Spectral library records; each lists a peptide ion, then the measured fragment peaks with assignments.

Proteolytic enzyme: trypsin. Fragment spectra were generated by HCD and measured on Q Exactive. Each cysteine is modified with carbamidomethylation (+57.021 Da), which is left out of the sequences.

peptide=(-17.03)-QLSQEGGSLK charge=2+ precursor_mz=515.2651
183.149 198
185.129 177
185.165 444
186.088 332
187.087 229
197.129 772 a2+
198.088 229
200.139 192
201.124 334
215.140 187
216.098 494
218.150 196
224.103 230
225.123 254 b2+
225.171 544
233.166 379
235.144 190
240.135 195
242.114 569
246.124 193
253.166 292
260.197 303 y2+
272.172 671
299.173 189
311.173 174
312.159 228 b3+
327.203 224
347.230 181 y3+
401.288 699
424.147 208
431.258 189
447.232 614
451.233 288 y9-NH3++
459.767 495
461.273 999 y5+
475.227 608
497.347 369
508.205 269
536.714 177
542.803 263
548.280 372
554.341 216
558.725 266
560.314 562
572.307 304 y6-H2O+
590.319 776 y6+
620.302 251
639.432 409
667.427 377
673.397 541
674.408 401
700.410 255
701.332 442
703.343 395
731.429 210
770.426 267
815.442 314
816.441 506
830.370 466
873.514 181
874.522 286
875.532 566
930.538 535
931.541 784
Conf.: high, 99%

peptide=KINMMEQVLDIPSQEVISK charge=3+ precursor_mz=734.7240
183.113 75
195.113 161
197.129 179
200.139 74
201.124 496
213.087 154
215.140 72 y4-NH3++
216.099 146
228.135 119
229.118 292
234.146 188 y2+
240.098 114
258.109 77
272.161 135
313.152 188 internal-PSQ
345.140 76 internal-SQE
347.231 74 y3+
357.181 70
370.575 70
379.247 136
387.921 74
416.271 136
416.605 146
424.944 179
442.193 441 internal-PSQE
444.244 172 y8++
453.629 126
461.244 109
462.301 129
470.635 76
487.198 132
487.272 135 b4+
498.988 125
507.659 142
513.263 154
532.287 349
541.266 398 internal-PSQEV
618.310 162 b5+
645.374 233
654.342 166
694.109 127
699.781 172
700.115 324
722.464 216
722.792 396
725.414 157
727.772 127
728.124 515
728.457 827
747.353 170 b6+
769.363 129
790.439 213 y7+
808.435 216
826.394 126
834.401 141
834.901 444
875.416 388 b7+
879.464 146
887.485 999 y8+
936.409 174
974.481 305 b8+
1023.113 75
1202.607 328 b10+
1203.592 148
Conf.: high, 99%

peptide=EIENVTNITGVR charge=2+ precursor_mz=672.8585
181.061 534
182.068 161
185.092 60
185.165 244
187.145 64
195.113 57
197.129 440
198.088 150
199.071 66
201.123 191
208.109 52
215.139 734 a2+
216.098 178
225.124 207 b2-H2O+
226.081 146
226.119 67
230.115 91
238.118 93
240.135 56 internal-TGV-H2O
243.134 144 b2+
244.094 174
245.059 53
252.135 60
258.145 233 internal-TGV
262.086 568
263.105 82
280.131 146
297.156 180
306.160 73
327.167 74
331.210 79 y3+
341.148 80
363.187 242
423.188 64
432.260 325 y4+
542.753 52
545.342 138 y5+
567.281 265 b5-H2O+
654.420 57
659.383 248 y6+
662.929 212
669.335 55
670.349 62
691.320 58
735.339 54
753.352 254
758.372 79
760.430 999 y7+
778.381 65
815.400 155
859.503 183 y8+
865.380 61
917.416 54
930.426 64
973.536 283 y9+
974.447 348
982.463 150
983.463 222
1017.448 129
1082.537 62
1102.580 284 y10+
1132.500 193
1133.489 62
1143.550 56
Conf.: high, 99%